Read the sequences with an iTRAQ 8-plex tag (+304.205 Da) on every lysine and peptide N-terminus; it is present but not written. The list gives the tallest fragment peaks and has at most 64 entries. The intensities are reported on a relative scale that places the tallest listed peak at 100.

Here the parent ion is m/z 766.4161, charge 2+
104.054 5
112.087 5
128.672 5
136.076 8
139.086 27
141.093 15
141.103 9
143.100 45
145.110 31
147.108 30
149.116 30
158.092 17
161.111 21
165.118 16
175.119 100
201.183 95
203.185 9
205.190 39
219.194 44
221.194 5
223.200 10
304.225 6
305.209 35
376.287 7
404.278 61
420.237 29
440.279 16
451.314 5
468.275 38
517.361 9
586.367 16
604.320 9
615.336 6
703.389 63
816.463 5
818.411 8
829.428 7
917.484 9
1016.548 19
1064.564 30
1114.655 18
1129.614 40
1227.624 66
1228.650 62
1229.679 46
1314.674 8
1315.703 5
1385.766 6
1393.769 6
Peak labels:
  175.119 y1
  604.320 y6
  703.389 y7
  818.411 y8
  917.484 y9
  1064.564 y10
  468.275 b1
  615.336 b2
  829.428 b4
  158.092 y1-NH3
  440.279 a1
  104.054 imm M
  112.087 imm R-NH3
  136.076 imm Y
  305.209 cleaved tag
Proposed peptide: YFVDVGAMAVR
Certainty: 0.99
PTMs: only the fixed ones; Formula: C63[13C]7H110N17[15N]O18S; Mass error: +0.3 ppm; Matched intensity: 30%; Backbone bonds with an ion: 6 of 10; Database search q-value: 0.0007; Precursor neutral mass: 1530.818 Da; Residues the ladder does not order: G6-V10

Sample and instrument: Taxon: Acanthochromis polyacanthus. Experimental condition: material: whole brain; time: juvenile, 5 weeks old; extract: protein, tryptic peptides, SCX fractionated; mixed channels: control and elevated CO2 (short-term, long-term, inter-generational) for sensitive and tolerant parental phenotypes. Peptides were generated by digestion with trypsin. The spectra were recorded on Q Exactive HF.